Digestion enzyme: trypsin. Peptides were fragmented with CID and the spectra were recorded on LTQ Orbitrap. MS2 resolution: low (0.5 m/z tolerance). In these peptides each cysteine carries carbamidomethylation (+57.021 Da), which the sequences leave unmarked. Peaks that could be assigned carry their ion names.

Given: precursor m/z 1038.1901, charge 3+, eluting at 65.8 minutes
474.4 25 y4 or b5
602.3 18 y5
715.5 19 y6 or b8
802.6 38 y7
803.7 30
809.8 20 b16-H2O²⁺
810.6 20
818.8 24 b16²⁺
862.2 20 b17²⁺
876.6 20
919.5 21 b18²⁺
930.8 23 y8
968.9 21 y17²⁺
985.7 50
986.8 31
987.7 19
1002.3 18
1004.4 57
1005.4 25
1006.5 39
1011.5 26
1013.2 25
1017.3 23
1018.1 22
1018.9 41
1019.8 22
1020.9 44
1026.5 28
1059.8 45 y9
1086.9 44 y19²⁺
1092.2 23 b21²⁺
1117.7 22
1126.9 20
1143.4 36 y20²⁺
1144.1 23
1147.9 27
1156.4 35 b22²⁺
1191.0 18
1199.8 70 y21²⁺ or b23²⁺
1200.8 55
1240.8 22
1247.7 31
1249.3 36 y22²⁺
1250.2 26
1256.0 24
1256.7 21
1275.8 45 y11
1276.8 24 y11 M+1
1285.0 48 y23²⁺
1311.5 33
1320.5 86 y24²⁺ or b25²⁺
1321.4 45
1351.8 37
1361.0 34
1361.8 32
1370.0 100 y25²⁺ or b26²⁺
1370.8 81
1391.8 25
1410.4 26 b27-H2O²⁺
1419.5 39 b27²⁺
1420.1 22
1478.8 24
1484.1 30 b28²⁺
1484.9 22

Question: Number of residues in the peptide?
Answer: 29 residues long.

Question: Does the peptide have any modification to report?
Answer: None to report.

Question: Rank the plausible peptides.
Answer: ETGSVAAVILVHCGQLSDSEEQSLQVVEK (almost certain)

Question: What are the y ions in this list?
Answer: y5, y7, y8, y9, y11, y17, y19, y20, y22 and y23.